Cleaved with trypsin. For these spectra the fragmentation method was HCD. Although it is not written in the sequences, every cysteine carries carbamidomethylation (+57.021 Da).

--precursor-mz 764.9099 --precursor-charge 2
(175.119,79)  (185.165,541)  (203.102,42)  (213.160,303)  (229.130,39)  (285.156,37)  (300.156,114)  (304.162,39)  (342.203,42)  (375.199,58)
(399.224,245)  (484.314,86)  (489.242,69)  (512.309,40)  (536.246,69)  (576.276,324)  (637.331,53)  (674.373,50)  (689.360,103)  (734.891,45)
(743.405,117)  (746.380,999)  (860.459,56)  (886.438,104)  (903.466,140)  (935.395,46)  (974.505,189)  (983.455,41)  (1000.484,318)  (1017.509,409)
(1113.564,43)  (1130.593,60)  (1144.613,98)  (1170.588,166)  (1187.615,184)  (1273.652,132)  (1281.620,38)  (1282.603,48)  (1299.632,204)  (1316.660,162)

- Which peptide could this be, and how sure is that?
  VIEGINR(cit)GLSNAER, 99%

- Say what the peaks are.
  y7 746.380 | a2 185.165 | y9 1017.509 | y5 576.276 | y9-NH3 1000.484 | b2 213.160 | b4 399.224 | y12-NH3 1299.632 | y11 1187.615 | y11-NH3 1170.588 | y12 1316.660 | y8 903.466 | int. IEG 300.156 | y8-NH3 886.438 | y6 689.360 | a5 484.314 | y1 175.119 | y4 489.242 | y10 1130.593 | y3 375.199 | y10-NH3 1113.564 | b3 342.203 | b5 512.309 | y2 304.162 | int. GIN 285.156

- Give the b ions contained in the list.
  b2, b3, b4 and b5.

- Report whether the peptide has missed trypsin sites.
  None.